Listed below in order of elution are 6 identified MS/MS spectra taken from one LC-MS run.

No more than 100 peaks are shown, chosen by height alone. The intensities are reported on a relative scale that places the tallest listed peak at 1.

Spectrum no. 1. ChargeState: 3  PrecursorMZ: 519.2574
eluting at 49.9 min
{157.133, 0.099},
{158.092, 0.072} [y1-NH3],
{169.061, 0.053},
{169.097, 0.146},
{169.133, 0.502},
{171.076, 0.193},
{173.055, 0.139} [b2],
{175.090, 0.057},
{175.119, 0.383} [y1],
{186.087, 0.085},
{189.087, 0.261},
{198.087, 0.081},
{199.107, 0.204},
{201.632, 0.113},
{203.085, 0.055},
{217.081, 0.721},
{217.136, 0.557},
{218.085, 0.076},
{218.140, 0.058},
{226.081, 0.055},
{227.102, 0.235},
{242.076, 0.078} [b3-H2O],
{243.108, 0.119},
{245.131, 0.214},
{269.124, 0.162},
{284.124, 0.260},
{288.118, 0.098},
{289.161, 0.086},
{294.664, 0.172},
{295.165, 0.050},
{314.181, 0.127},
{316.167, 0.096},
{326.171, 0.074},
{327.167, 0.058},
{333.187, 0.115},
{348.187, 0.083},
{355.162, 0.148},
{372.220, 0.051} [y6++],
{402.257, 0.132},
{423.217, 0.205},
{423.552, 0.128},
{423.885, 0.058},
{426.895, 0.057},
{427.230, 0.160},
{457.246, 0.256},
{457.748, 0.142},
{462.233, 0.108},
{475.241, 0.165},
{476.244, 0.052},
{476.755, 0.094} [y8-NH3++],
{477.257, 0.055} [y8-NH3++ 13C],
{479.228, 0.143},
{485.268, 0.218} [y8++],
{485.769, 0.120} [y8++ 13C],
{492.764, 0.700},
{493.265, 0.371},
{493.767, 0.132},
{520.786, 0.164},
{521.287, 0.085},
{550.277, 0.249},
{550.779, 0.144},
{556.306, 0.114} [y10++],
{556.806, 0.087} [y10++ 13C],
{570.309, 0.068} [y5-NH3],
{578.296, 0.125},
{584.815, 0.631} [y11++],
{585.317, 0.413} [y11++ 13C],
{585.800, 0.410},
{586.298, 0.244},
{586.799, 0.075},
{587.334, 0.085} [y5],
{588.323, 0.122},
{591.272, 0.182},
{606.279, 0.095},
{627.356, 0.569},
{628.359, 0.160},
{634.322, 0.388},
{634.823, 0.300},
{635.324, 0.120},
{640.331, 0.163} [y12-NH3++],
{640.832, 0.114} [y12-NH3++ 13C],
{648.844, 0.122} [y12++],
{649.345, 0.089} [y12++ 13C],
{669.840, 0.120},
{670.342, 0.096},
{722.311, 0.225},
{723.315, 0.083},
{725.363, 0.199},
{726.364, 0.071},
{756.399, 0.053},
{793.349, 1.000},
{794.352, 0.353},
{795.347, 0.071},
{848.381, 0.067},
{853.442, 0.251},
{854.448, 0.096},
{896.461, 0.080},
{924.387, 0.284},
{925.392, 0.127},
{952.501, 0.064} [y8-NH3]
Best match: DGSQGAAPERPMLAR (98%)
Share of listed intensity explained: 18%; Observed mass: 1554.750 Da; Residues whose order the peaks leave open: D1-G2, P8-E9, P11-A14

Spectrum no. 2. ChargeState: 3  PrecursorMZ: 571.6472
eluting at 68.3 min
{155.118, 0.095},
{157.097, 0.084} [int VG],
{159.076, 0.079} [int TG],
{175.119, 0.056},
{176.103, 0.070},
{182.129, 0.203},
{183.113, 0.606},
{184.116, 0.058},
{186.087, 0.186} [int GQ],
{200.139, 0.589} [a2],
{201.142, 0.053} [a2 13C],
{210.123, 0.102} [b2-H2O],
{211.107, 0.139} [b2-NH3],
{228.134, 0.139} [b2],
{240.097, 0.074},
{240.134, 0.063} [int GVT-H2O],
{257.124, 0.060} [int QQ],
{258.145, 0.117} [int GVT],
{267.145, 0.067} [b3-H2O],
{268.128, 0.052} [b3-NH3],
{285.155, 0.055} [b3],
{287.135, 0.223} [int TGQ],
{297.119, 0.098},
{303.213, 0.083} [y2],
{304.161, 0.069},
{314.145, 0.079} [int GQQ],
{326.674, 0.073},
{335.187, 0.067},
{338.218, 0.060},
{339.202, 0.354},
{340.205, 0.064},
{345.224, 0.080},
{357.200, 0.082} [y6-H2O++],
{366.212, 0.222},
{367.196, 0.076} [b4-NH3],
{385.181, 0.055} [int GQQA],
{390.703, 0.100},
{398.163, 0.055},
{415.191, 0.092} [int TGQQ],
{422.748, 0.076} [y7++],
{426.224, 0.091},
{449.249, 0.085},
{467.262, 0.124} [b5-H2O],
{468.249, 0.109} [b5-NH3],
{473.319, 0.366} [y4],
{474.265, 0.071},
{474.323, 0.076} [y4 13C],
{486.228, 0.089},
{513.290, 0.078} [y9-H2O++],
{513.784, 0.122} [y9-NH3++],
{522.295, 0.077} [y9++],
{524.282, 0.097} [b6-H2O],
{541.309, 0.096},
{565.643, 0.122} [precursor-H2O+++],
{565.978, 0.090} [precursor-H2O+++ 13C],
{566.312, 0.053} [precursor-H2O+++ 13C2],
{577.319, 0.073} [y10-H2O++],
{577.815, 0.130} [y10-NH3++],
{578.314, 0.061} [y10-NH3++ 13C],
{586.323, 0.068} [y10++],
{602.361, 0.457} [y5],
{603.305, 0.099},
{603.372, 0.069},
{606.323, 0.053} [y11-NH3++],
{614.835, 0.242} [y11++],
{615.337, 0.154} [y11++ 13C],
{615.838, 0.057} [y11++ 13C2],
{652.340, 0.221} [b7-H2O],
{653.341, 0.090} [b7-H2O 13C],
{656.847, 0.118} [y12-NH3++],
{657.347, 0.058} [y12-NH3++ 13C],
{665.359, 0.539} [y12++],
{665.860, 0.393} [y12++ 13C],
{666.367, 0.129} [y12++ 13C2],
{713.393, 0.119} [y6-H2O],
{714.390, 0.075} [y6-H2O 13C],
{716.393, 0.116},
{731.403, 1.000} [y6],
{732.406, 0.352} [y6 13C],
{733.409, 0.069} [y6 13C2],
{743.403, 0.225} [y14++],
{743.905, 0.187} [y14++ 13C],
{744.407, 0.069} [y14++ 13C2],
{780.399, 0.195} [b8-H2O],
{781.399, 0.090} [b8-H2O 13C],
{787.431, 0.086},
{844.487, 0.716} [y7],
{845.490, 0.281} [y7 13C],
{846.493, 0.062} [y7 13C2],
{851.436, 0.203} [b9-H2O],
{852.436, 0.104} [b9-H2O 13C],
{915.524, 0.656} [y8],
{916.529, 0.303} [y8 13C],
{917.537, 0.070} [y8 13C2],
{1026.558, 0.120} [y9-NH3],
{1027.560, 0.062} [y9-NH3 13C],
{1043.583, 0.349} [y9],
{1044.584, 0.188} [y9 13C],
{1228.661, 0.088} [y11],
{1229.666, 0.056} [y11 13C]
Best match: QVGVTGQQAIEEGLRK (99%)
Share of listed intensity explained: 79%; Observed mass: 1711.920 Da; Residues whose order the peaks leave open: Q1-V2, G13-L14, R15-K16

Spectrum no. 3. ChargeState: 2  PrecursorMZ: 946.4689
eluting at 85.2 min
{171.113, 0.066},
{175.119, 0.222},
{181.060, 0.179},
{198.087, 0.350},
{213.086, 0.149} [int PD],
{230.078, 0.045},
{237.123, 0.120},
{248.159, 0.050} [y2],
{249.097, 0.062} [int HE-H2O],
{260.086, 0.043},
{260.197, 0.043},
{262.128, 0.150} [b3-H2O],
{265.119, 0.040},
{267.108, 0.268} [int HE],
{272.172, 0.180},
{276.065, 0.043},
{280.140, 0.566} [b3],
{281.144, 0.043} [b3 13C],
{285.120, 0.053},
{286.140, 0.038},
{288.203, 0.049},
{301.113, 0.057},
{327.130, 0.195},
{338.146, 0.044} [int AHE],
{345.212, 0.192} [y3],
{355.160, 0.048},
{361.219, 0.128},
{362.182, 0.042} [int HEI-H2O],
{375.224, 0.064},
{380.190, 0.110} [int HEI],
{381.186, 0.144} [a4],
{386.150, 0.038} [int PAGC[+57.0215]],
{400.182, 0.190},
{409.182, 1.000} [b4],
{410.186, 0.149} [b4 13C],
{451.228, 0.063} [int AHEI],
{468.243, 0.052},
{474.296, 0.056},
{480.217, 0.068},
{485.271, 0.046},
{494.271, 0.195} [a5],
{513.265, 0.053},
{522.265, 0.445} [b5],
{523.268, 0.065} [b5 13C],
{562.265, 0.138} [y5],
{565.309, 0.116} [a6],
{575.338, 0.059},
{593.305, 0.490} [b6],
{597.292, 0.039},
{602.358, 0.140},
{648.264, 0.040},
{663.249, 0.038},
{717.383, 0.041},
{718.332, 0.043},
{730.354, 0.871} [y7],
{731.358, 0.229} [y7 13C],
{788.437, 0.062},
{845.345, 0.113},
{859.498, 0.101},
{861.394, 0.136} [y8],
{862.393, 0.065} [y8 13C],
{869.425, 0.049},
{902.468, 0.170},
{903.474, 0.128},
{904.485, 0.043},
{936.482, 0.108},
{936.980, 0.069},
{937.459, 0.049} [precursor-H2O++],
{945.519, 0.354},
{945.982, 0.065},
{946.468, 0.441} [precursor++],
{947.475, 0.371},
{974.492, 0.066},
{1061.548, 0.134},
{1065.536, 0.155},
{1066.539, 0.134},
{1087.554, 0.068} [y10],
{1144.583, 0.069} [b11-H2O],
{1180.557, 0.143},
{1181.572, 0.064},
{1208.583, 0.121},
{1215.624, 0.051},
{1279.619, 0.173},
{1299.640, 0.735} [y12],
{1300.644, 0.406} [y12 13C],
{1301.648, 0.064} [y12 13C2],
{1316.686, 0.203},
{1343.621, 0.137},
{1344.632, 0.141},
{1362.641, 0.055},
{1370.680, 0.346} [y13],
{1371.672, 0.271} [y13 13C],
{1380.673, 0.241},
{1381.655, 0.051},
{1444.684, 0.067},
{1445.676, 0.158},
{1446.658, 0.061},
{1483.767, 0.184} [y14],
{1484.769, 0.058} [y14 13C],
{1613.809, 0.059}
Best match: AAHEIAPDLLMPAGC[+57.0215]PTK (99%)
Share of listed intensity explained: 56%; Observed mass: 1890.923 Da; Residues whose order the peaks leave open: A1-H3, P7-D8, P12-A13, G14-C15, T17-K18

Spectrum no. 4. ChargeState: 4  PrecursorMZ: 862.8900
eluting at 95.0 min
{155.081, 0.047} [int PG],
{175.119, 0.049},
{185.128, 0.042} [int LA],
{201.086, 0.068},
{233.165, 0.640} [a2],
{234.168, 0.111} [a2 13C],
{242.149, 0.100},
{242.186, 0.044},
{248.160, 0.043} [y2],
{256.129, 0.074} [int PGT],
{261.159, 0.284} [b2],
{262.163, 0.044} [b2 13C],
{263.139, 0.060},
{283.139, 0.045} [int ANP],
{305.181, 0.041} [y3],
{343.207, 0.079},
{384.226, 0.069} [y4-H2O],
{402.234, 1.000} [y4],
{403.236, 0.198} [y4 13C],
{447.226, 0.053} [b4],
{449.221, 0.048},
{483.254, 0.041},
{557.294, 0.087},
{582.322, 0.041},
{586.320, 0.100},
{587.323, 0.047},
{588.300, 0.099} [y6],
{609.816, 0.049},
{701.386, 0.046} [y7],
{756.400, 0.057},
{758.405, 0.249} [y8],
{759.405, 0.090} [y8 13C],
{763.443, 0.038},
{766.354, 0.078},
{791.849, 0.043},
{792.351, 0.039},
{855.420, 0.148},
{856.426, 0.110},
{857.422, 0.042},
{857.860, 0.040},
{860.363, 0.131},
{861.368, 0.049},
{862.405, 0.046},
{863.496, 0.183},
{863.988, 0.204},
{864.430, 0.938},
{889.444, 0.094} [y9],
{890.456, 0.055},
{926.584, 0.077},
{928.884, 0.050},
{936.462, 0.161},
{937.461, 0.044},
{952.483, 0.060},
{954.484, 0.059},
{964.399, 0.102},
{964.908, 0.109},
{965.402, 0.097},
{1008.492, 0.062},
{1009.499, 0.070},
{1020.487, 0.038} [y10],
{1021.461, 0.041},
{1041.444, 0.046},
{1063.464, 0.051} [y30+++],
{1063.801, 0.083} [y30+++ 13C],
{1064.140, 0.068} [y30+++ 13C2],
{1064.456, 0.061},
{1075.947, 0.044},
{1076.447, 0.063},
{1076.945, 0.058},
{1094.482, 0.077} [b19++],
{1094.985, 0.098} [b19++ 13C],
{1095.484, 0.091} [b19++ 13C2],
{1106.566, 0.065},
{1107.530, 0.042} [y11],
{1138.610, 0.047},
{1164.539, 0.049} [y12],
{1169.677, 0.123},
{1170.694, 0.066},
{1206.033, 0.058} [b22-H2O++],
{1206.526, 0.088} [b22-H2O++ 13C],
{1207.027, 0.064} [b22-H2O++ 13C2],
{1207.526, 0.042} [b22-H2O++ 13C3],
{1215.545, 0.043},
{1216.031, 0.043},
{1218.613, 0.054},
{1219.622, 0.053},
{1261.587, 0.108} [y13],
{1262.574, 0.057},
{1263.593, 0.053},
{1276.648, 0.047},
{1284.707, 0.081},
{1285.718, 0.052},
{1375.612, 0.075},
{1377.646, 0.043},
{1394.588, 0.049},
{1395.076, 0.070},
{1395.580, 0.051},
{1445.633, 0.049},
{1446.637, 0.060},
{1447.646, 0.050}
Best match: FLADC[+57.0215]QLEDGREVTAHC[+57.0215]ANPGSMMGLADPGTK (90%)
Share of listed intensity explained: 44%; Observed mass: 3447.531 Da; Residues whose order the peaks leave open: F1-L2, A3-D4, C5-N19, A27-D28, T31-K32
Probable second peptide in the scan: LQPGQTVVEATSGNTGIGLAM[+15.9949]VC[+57.0215]AAK (3+, m/z 863.77): 242.15 -> b2; 449.22 -> y4; 766.35 -> y7; 936.46 -> y9; 1106.57 -> y11

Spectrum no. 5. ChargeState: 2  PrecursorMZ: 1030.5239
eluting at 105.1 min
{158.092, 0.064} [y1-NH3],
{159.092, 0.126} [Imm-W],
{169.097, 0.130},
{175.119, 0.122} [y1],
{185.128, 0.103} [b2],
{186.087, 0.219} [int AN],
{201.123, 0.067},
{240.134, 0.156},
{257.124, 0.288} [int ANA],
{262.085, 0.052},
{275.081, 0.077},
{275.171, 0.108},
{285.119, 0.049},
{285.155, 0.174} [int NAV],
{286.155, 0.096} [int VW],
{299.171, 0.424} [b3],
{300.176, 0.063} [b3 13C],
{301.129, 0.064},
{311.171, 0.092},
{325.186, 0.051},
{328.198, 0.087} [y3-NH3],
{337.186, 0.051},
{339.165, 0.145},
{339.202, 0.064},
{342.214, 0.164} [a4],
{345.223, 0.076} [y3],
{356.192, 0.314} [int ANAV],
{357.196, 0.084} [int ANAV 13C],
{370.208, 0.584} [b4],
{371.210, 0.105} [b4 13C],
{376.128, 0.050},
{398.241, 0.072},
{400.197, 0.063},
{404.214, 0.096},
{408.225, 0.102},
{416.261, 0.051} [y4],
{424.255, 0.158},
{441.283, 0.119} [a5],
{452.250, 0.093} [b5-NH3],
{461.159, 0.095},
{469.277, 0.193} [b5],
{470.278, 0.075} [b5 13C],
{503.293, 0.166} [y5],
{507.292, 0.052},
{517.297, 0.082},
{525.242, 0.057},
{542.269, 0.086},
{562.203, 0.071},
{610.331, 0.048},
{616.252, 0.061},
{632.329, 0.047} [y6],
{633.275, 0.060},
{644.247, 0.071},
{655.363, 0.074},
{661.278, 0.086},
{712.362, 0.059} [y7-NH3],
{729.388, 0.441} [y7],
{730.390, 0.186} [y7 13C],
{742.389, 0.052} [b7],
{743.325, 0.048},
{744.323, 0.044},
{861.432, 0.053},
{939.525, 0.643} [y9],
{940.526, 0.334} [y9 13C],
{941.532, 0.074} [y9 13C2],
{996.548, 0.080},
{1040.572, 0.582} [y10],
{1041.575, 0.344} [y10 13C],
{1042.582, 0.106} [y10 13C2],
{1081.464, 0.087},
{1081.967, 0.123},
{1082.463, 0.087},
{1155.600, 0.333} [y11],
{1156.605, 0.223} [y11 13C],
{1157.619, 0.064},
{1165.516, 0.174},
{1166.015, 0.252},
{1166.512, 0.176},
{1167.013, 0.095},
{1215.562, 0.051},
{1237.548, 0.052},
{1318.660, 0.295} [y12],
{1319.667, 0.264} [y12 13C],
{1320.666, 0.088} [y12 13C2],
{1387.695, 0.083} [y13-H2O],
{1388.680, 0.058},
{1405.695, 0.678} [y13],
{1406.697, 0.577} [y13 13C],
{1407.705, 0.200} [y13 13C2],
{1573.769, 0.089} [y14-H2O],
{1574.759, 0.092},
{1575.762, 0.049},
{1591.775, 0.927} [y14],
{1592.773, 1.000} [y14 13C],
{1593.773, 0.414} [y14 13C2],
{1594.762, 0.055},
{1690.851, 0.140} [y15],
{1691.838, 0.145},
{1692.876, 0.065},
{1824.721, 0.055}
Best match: IANAVWSYDTPLPESAGIR (99%)
Share of listed intensity explained: 73%; Observed mass: 2059.033 Da; Residues whose order the peaks leave open: I1-A2, P11-L12, G17-I18

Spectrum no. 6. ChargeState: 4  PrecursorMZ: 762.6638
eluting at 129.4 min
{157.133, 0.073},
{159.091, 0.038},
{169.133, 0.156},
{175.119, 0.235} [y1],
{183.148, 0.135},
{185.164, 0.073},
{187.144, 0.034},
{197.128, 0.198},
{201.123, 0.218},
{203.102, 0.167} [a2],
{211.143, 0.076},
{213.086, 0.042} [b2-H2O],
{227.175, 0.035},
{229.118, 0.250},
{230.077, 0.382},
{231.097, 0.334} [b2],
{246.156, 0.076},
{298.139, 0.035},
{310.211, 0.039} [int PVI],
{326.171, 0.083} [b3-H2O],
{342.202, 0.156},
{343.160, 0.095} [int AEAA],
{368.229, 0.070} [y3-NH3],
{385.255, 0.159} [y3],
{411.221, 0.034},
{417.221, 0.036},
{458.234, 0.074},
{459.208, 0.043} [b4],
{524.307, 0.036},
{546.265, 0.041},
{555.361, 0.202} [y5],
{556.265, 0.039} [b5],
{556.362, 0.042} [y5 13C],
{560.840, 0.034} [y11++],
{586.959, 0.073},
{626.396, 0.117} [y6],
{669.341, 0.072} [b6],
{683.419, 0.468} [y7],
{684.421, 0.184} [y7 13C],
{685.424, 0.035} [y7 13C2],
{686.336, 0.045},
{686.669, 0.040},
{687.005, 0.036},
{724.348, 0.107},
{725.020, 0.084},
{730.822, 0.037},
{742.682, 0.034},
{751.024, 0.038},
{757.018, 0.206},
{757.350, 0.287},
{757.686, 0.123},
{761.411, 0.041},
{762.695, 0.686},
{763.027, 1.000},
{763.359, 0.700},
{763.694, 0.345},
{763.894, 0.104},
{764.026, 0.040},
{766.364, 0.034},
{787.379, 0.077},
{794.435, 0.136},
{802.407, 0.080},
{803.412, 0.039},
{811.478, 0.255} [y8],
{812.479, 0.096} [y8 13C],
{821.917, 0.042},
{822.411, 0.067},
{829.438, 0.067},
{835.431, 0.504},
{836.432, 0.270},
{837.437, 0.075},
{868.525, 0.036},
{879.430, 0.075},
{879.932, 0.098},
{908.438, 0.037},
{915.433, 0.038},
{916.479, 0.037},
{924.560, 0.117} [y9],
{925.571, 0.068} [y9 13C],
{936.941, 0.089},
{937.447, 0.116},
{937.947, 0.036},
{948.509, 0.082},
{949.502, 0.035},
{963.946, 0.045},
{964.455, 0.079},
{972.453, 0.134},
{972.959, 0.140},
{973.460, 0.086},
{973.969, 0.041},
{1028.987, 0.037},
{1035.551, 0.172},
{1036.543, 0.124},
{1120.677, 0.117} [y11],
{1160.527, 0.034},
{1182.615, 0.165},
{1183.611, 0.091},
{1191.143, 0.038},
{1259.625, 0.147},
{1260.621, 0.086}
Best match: TEIDPLPAMAEAAAHGPVGVPVIQGAGLPLR (90%)
Share of listed intensity explained: 24%; Observed mass: 3046.626 Da; Residues whose order the peaks leave open: T1-E2, I3-D4, P7-V20, P21-V22, G27-L28, P29-L30

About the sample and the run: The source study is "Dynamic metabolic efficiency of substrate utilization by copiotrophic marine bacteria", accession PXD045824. Species listed for the study: Alteromonas macleodii and Ruegeria pomeroyi DSS-3. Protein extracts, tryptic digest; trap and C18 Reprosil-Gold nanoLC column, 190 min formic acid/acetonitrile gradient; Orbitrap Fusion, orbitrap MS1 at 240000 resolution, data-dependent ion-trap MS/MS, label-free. Sample details: strain: DSS-3; material: cells; medium: acetate. Protein cleavage by trypsin. The instrument in this experiment was Orbitrap Fusion.